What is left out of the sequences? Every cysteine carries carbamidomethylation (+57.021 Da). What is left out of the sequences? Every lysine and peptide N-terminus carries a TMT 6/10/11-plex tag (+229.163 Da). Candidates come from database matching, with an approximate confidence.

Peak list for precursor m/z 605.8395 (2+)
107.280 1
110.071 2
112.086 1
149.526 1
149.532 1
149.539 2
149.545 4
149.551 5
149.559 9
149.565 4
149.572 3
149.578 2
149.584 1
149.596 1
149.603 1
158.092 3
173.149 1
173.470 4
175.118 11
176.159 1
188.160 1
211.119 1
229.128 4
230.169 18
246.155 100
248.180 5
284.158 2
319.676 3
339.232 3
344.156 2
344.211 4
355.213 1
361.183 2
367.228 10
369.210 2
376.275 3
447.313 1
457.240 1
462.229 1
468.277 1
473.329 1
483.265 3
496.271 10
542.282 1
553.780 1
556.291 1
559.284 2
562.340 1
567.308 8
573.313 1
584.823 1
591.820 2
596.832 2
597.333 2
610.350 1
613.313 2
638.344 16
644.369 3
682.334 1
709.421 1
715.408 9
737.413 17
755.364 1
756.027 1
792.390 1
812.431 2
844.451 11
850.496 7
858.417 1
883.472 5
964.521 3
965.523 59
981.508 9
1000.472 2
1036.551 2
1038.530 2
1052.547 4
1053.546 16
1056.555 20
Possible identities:
1) HEAAVLN[Deamidated]AR, very strong
Formula: C49[13C]4H88N15[15N]O16
Calculated monoisotopic mass: 1209.6669 Da
Intensity explained: 68%
Backbone bonds with an ion: 8 of 8
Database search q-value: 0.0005
Source protein: NADH-ubiquinone oxidoreductase 78 kDa subunit, mitochondrial (CTHT_0005960, G0RYA1)
Protein positions: 424-432
Protein's organism: Chaetomium thermophilum
Order not shown by the fragments: none
Marked peaks: y2+ = 246.155, b7+ = 965.523, intact tag = 230.169, b5+ = 737.413, b4+ = 638.344, y8+ = 844.451, y1+ = 175.118, b1+ = 367.228, b2+ = 496.271, y7+ = 715.408, b3+ = 567.308, b6+ = 850.496, y2-NH3+ = 229.128, a1+ = 339.232, y1-NH3+ = 158.092, b7++ = 483.265, b4++ = 319.676, y6+ = 644.369, b8+ = 1036.551, prec-H2O++ isotope = 597.333, b5++ = 369.210, y3-NH3+ = 344.156, Imm-H = 110.071, y3+ = 361.183, prec-H2O++ = 596.832, a5+ = 709.421, Imm-R-NH3 = 112.086, a4+ = 610.350, a2+ = 468.277, y4-NH3+ = 457.240

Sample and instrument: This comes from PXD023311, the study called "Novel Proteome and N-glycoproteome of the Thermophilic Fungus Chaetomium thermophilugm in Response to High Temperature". This sample is of Thermochaetoides thermophila origin. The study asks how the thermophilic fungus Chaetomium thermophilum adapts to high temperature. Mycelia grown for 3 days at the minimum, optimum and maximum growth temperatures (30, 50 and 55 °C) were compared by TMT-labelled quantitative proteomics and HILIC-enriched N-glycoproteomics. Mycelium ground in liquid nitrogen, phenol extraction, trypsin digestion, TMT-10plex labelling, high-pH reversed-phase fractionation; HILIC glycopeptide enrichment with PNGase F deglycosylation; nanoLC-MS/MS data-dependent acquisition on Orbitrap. Proteins were proteolysed with trypsin. The fragmentation method was HCD, and the measurements were made on Q Exactive Plus.